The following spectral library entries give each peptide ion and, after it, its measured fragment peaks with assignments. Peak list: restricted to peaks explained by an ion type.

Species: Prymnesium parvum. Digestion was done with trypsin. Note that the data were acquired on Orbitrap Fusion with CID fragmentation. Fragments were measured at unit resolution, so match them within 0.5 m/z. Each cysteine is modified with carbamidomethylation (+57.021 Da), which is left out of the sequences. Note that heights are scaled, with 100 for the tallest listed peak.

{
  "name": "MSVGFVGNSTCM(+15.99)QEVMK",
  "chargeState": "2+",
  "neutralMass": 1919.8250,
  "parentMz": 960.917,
  "ions": [[278.09,5,"y2"],[375.25,12,"b4"],[377.14,8,"y3"],[488.22,31,"y4-H2O"],[494.21,7,"a5"],[504.27,5,"b5-H2O"],[506.41,17,"y4"],[603.43,10,"b6-H2O"],[634.36,10,"y5"],[660.31,4,"b7-H2O"],[700.42,5,"y12²⁺"],[774.50,7,"b8-H2O"],[781.30,8,"y6"],[851.85,14,"y15²⁺"],[879.46,13,"b9"],[941.47,16,"y7"],[951.85,17,"precursor-H2O²⁺"],[1042.54,21,"y8"],[1129.46,26,"y9"],[1130.43,14,"y9+i"],[1243.51,29,"y10"],[1282.54,9,"y11-H2O"],[1300.59,100,"y11"],[1301.56,41,"y11+i"],[1399.57,36,"y12"]]
}
Posterior probability: 0.99

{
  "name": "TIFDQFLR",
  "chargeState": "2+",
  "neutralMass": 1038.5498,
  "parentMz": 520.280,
  "ions": [[175.18,4,"y1"],[187.18,40,"a2"],[215.16,20,"b2"],[282.11,23,"y4²⁺"],[288.22,3,"y2"],[362.27,4,"b3"],[413.17,6,"y6²⁺"],[511.21,10,"precursor-H2O²⁺"],[605.29,2,"b5"],[678.26,6,"y5"],[825.43,100,"y6"],[865.42,4,"b7"]]
}
Posterior probability: 0.99